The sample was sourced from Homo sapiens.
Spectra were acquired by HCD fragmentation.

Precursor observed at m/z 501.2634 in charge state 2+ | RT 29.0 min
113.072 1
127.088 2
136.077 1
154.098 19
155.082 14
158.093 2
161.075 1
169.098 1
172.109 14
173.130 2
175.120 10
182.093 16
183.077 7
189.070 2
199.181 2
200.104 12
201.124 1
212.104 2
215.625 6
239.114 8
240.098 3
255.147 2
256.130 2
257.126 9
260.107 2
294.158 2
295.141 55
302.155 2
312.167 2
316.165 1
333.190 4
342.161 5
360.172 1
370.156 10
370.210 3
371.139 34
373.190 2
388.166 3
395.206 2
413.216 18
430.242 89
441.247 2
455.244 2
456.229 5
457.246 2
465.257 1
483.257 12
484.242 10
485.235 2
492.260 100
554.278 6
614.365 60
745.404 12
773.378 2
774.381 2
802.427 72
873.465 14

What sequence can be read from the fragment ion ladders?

The precursor has m/z 501.2634 and charge 2+, which gives a neutral mass of 1000.512 Da.

y ladder from the C-terminus, baseline water + proton = 19.018:
y1 175.120: +156.102 = R
y3 333.190: +158.070 = a gap, perhaps A + S, or G + T
y4 430.242: +97.052 = P
y6 614.365: +184.123 = a gap, perhaps A + L/I
y7 745.404: +131.039 = M
y8 802.427: +57.023 = G
y9 873.465: +71.038 = A
Gap between the last y ion and the whole peptide (MH+): 128.05 = Q

b fragments, read from the N-terminus, starting with one proton (1.007):
b2 200.104: +199.097 = a gap, perhaps A + Q
b3 257.126: +57.022 = G
b4 388.166: +131.040 = M

Partial sequence: QAGM<gap 184.123>P<gap 158.070>R.

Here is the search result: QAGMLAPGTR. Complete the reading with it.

LA accounts for the 184.123 gap (calc. 184.121).
GT accounts for the 158.070 gap (calc. 158.069).
Peptide mass: 1000.512 Da (calculated).

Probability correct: 0.99
Peak identities:
175.12 y(1) +R
333.19 y(3) +GT
430.24 y(4) +P
614.37 y(6) +LA
745.40 y(7) +M
802.43 y(8) +G
873.47 y(9) +A
200.10 b(2) +QA
257.13 b(3) +G
388.17 b(4) +M
158.09 y(1)-NH3
316.17 y(3)-NH3
413.22 y(4)-NH3
182.09 b(2)-H2O
183.08 b(2)-NH3
239.11 b(3)-H2O
240.10 b(3)-NH3
370.16 b(4)-H2O
371.14 b(4)-NH3
554.28 b(6)-H2O
172.11 a(2)
360.17 a(4)
492.26 p-H2O++
127.09 internal PG-CO
155.08 internal PG
161.08 internal GM-CO
169.10 internal AP
189.07 internal GM
256.13 internal PGT
260.11 internal AGM
302.16 internal GML
373.19 internal AGML